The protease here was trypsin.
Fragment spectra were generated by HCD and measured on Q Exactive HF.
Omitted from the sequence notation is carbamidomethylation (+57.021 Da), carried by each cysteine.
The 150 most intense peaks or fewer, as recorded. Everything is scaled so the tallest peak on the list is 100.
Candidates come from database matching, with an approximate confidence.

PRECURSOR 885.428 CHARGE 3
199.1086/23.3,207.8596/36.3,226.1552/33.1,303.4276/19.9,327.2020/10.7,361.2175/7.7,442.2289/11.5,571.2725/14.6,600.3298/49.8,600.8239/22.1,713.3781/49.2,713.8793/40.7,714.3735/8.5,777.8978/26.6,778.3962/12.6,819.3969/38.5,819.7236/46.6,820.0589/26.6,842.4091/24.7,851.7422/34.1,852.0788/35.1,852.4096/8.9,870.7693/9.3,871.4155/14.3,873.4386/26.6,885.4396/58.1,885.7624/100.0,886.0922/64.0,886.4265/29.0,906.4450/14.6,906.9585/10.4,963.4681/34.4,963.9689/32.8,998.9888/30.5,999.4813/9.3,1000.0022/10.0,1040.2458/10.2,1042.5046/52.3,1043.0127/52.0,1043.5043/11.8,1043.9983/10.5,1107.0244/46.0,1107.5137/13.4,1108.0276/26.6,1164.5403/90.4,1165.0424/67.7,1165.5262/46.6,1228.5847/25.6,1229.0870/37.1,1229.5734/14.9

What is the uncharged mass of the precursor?
It is 2653.262 Da, since (m/z − 1.00728) × 3 gives that value.

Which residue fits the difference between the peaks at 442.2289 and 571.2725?
Taking the difference yields 129.0436, in agreement with glutamate (E), residue mass 129.0426.

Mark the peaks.
361.2175 y(3) | 873.4386 y(8) | 600.3298 y(11) 2+ | 713.3781 y(13) 2+ | 777.8978 y(14) 2+ | 842.4091 y(15) 2+ | 906.4450 y(16) 2+ | 963.4681 y(17) 2+ | 998.9888 y(18) 2+ | 1042.5046 y(19) 2+ | 1107.0244 y(20) 2+ | 1164.5403 y(21) 2+ | 1228.5847 y(22) 2+ | 819.3969 y(22) 3+ | 851.7422 y(23) 3+ | 199.1086 b(2) | 327.2020 b(3) | 442.2289 b(4) | 571.2725 b(5) | 226.1552 internal PK | 713.8793 y(13) 2+ isotope | 778.3962 y(14) 2+ isotope | 852.0788 y(23) 3+ isotope | 852.4096 y(23) 3+ 2nd isotope | 963.9689 y(17) 2+ isotope | 1043.0127 y(19) 2+ isotope | 1165.0424 y(21) 2+ isotope | 1229.0870 y(22) 2+ isotope

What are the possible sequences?
- TPKDESANQEEPEARVPAQSESVR (99%)